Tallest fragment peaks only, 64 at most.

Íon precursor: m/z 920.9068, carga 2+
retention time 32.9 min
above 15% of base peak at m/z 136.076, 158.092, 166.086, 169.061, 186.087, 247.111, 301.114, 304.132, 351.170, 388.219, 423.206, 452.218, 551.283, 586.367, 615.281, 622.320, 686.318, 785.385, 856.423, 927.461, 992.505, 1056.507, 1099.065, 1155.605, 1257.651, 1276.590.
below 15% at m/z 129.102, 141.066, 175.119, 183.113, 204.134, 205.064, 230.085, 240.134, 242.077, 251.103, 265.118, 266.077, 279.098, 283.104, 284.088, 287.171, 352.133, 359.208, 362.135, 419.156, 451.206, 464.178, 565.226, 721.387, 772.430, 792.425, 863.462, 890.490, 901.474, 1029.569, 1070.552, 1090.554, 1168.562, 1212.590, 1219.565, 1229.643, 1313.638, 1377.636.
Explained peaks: 204.13: y2 +GK, 351.17: y3 +M(ox), 452.22: y4 +T, 615.28: y5 +Y, 686.32: y6 +A, 785.39: y7 +V, 856.42: y8 +A, 927.46: y9 +A, 1056.51: y10 +E, 1219.57: y11 +Y, 1276.59: y12 +G, 1377.64: y13 +T, 186.09: b2 +NA, 301.11: b3 +D, 464.18: b4 +Y, 565.23: b5 +T, 129.10: y1-H2O, 287.17: y3-CH4SO, 388.22: y4-CH4SO, 551.28: y5-CH4SO, 622.32: y6-CH4SO, 721.39: y7-CH4SO, 792.43: y8-CH4SO, 863.46: y9-CH4SO, 992.51: y10-CH4SO, 1212.59: y12-CH4SO, 1313.64: y13-CH4SO, 169.06: b2-NH3, 283.10: b3-H2O, 284.09: b3-NH3, 158.09: a2, 205.06: int M(ox)G, 251.10: int DY-CO, 265.12: int YT, 279.10: int DY, 136.08: Imm-Y
First choice: NADYTGYEAAVAYTM(ox)GK [99%]
Mods: oxidation on M15
Precursor mass error: +0.3 ppm
Matched intensity: 65%
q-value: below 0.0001
Source protein: Major outer membrane protein OmpU (ompU, B6END2)
Position in protein: 240-256
Residues whose order the peaks leave open: N1-A2, G16-K17

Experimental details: The material is from Aliivibrio salmonicida LFI1238. Recorded for this sample: strain: LFI1238; medium: minimal medium with 1% beta-chitin as sole carbon source; time: mid-exponential phase. The proteins were cleaved with trypsin. Acquisition: HCD on Q Exactive.